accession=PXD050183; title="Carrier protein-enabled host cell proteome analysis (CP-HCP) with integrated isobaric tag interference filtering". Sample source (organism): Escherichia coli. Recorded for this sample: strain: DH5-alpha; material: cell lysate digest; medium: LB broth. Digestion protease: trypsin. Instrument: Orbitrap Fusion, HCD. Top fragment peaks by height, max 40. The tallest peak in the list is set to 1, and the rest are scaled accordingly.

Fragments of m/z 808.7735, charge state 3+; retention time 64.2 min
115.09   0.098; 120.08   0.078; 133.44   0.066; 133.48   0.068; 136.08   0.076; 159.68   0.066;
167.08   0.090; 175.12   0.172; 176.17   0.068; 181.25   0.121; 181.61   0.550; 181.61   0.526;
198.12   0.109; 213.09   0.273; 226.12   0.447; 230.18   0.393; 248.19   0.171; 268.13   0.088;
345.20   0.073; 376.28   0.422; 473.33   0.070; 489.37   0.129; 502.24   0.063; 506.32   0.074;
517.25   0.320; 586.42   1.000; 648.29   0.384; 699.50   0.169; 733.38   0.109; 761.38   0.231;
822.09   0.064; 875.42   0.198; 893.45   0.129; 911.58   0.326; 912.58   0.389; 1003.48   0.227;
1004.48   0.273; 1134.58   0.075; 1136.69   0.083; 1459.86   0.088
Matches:
- (+229.16)-N(+0.98)GDMLNQPSTPQPDIPLK(+229.16) - almost certain
Chemical formula: C100[13C]8H176N24[15N]2O34S
Monoisotopic mass: 2423.2772 Da
Source protein: Uncharacterized protein YhhA (yhhA, P0ADX7)
Location: 125-142
Protein's organism: Escherichia coli
Measured neutral mass: 2423.299 Da
Residues the ladder does not order: G2-D3, P8-T10, P11-Q12, P13-D14
Annotation:
mz,ion
213.09,int. PD
345.20,b1+
376.28,y1+
489.37,y2+
517.25,b3+
586.42,y3+
648.29,b4+
699.50,y4+
733.38,a5+
761.38,b5+
875.42,b6+
911.58,y6+
1003.48,b7+
1004.48,b7+ iso1
1136.69,y8+